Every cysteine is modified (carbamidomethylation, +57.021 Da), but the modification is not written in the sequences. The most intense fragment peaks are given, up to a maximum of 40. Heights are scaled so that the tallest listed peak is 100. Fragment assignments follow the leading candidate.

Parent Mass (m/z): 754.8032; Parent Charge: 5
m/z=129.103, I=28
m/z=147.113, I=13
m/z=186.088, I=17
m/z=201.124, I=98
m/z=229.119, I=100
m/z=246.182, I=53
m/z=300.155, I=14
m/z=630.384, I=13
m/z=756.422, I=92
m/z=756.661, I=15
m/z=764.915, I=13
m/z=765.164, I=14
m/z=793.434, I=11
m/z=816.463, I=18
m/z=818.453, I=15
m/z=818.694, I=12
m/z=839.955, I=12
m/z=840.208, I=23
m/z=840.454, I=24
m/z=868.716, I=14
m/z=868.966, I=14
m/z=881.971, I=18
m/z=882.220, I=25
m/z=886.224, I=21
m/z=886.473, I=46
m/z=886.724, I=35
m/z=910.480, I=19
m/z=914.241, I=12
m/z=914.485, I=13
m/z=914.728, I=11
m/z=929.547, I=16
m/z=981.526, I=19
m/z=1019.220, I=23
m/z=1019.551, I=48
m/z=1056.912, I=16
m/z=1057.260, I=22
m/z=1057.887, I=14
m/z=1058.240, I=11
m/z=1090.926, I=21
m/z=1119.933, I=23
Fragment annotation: {"y1": 147.113, "y2": 246.182, "y6": 630.384, "y7": 816.463, "y8": 929.547, "y23³⁺": 910.480, "y25³⁺": 981.526, "y26³⁺": 1019.220, "y27³⁺": 1056.912, "b2": 229.119, "b3": 300.155, "y1-H2O": 129.103, "y15-H2O²⁺": 886.473, "a2": 201.124, "int. AN": 186.088, "y26³⁺+i": 1019.551}
Peptide candidates:
1. VEANSTLLNVHIVFEGEKEFDQNVKLWGVIDVK 90%
Calculated mass: 3768.9727 Da | Precursor mass error: +1.8 ppm | Share of listed intensity explained: 53% | Bond coverage: 11 of 32 | Protein: Cysteine and histidine-rich domain-containing protein 1 (CHORDC1, Q9UHD1) | Residues: 257-289 | Species: Homo sapiens | Order not fixed by the main ion series: V1-E2, N4-T6, N9-V10, H11-K25, G28-D31

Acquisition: The sample is from Homo sapiens. The proteins had been digested by trypsin. For these spectra the fragmentation method was HCD.